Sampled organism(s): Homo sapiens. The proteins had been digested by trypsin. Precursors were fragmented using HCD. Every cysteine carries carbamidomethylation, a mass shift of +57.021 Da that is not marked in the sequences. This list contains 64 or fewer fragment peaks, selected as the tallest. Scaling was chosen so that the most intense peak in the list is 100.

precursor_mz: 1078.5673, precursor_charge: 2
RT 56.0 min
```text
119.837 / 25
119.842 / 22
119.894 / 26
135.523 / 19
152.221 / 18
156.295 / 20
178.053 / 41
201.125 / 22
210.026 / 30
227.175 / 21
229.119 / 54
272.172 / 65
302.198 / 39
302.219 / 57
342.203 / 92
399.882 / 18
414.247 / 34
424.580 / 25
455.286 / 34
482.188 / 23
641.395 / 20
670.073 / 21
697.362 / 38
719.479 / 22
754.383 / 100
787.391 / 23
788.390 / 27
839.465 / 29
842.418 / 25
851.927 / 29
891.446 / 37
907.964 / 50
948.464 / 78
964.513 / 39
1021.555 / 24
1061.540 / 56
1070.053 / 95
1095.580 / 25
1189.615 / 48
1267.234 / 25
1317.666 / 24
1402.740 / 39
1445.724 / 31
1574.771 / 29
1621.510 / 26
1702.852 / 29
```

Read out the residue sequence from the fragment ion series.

Charge 2+ and m/z 1078.5673 put the neutral mass of the precursor at 2155.120 Da.

The y ladder begins at 19.018 (water plus a proton) and is read from the C-terminus:
y2 272.172: +253.154 = a gap that could be P + R
y4 414.247: +142.075 = a mass that would fit A + A
y 697.362: +283.115 = a gap that could be P + W
y 754.383: +57.021 = G
y 891.446: +137.063 = H
y 948.464: +57.018 = G
y 1061.540: +113.076 = L/I
y 1189.615: +128.075 = Q
y 1317.666: +128.051 = Q
y 1445.724: +128.058 = Q
Whole peptide (MH+) minus the last y ion: 710.40 = a gap that this step does not resolve

b-ion series, N-terminus onward, starting at 1.007 (a proton):
b2 229.119: +228.112 = a gap that could be D + L/I, or E + V, or M + P
b3 342.203: +113.084 = L/I
b4 455.286: +113.083 = L/I
b 839.465: +384.179 = a gap that this step does not resolve
b 1095.580: +256.115 = a mass that would fit Q + Q
b 1402.740: +307.160 = a gap that this step does not resolve

b 455.286 plus y 1445.724 differs from the neutral mass plus two protons by 256.12 = a mass that would fit Q + Q

These steps get as far as [228.112 Da]LL[256.12 Da]QQQLGHG[283.115 Da][142.075 Da][253.154 Da], leaving the gaps open. L is written for L/I.

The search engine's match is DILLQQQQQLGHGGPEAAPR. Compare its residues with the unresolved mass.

228.112 = DI (calculated 228.111)
256.12 = QQ (calculated 256.117)
283.115 = GPE (calculated 283.117)
142.075 = AA (calculated 142.074)
253.154 = PR (calculated 253.154)
Total: 2155.113 Da calculated, 2155.120 Da from the precursor.

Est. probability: 99%
Ions assigned: y(2) at 272.17; y(4) at 414.25; y(7) at 697.36; y(8) at 754.38; y(9) at 891.45; y(10) at 948.46; y(11) at 1061.54; y(12) at 1189.62; y(13) at 1317.67; y(14) at 1445.72; y(15)(2+) at 787.39; y(17)(2+) at 907.96; y(18)(2+) at 964.51; b(2) at 229.12; b(3) at 342.20; b(4) at 455.29; b(7) at 839.47; b(9) at 1095.58; b(12) at 1402.74; y(16)-H2O(2+) at 842.42; a(2) at 201.13; precursor-NH3(2+) at 1070.05; internal IL at 227.18